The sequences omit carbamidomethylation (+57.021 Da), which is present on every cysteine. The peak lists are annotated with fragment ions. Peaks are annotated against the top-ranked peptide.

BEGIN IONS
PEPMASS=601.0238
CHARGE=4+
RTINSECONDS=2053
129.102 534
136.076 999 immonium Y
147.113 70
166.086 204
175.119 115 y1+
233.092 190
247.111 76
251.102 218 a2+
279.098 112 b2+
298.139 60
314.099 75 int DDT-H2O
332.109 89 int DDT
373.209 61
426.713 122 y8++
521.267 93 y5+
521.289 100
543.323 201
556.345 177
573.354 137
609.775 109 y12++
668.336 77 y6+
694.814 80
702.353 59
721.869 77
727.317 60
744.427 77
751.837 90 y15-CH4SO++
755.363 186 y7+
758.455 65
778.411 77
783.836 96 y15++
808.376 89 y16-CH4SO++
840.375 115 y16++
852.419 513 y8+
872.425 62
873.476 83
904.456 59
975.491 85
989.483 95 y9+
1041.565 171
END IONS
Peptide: YDDTVKINSM[Oxidation]GGDHPSFTSGTR
Estimated probability: 90%
Competing matches: none
Elemental formula: C100H153N29O38S
Monoisotopic mass: 2400.0652 Da
Precursor error: +0.4 ppm
Matched intensity: 54%
Bonds covered: 10 of 21
Taxon: Homo sapiens
Precursor neutral mass: 2400.066 Da

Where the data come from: The sample comes from Homo sapiens. Conditions of this sample: clinical group: histologically normal; time: fetal; material: ovary; extract: basic reversed-phase peptide fractionation; method: basic reversed-phase fractionation, LTQ Orbitrap Elite; fraction: 05. Peptides were produced with trypsin as the protease. Fragmentation | HCD.